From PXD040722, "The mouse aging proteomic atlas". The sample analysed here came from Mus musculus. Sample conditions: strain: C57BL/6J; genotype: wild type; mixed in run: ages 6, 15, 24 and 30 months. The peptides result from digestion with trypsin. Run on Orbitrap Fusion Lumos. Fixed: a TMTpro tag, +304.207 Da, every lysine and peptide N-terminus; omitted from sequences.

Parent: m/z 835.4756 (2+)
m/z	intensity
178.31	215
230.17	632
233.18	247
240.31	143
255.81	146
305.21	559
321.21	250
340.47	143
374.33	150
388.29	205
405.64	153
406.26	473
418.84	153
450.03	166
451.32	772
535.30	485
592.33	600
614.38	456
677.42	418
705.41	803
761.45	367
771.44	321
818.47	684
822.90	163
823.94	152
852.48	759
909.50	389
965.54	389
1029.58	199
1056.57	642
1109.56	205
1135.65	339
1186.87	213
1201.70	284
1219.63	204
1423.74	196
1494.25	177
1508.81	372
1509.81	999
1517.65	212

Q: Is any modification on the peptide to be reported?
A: No, none to report.

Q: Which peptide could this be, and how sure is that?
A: TEGLFGFYK, 99%

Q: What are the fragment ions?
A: 305.21 -> tag ion, 406.26 -> b1, 451.32 -> y1, 535.30 -> b2, 592.33 -> b3, 614.38 -> y2, 677.42 -> a4, 705.41 -> b4, 761.45 -> y3, 818.47 -> y4, 852.48 -> b5, 909.50 -> b6, 965.54 -> y5, 1056.57 -> b7, 1135.65 -> y7, 1219.63 -> b8

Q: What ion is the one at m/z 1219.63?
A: The ion b8 accounts for m/z 1219.63: the first 8 residues (TEGLFGFY), charge 1+.

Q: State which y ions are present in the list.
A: y1, y2, y3, y4, y5 and y7.